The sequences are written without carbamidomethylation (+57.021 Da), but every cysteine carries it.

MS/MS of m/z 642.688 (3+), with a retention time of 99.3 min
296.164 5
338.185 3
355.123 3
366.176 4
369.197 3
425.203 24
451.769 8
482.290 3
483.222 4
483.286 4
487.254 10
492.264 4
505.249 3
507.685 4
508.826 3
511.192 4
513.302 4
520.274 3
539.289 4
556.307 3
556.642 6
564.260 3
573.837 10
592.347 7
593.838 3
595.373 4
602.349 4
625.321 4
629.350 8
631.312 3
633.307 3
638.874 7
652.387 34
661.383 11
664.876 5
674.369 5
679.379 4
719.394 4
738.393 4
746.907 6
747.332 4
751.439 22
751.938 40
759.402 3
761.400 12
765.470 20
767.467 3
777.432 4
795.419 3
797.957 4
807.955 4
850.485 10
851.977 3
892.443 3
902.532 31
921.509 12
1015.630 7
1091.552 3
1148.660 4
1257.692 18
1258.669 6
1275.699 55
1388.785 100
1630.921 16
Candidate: [-17.0265]-QLAELIEMIHLGILGHR
Probability: 90%
Mods: cyclisation to pyroglutamate on the N-terminus
Monoisotopic mass: 1925.0557 Da
Bond coverage: 13 of 16
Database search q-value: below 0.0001
Peak assignments:
mz,ion
296.164,b3
369.197,y3
425.203,b4
451.769,y8^2+
482.290,y4
520.274,b5-H2O
573.837,y10^2+
595.373,y5
629.350,y11-H2O^2+
652.387,y6
751.439,y13^2+
765.470,y7
807.955,b15^2+
902.532,y8
1015.630,y9
1257.692,y11-H2O
1258.669,y11-NH3
1275.699,y11
1388.785,y12
1630.921,y14

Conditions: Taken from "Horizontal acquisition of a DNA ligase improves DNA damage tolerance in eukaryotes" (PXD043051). organism=Adineta vaga. Recorded for this sample: material: whole animal soluble protein extract. Protein digestion was performed with trypsin. These spectra were measured on timsTOF Pro.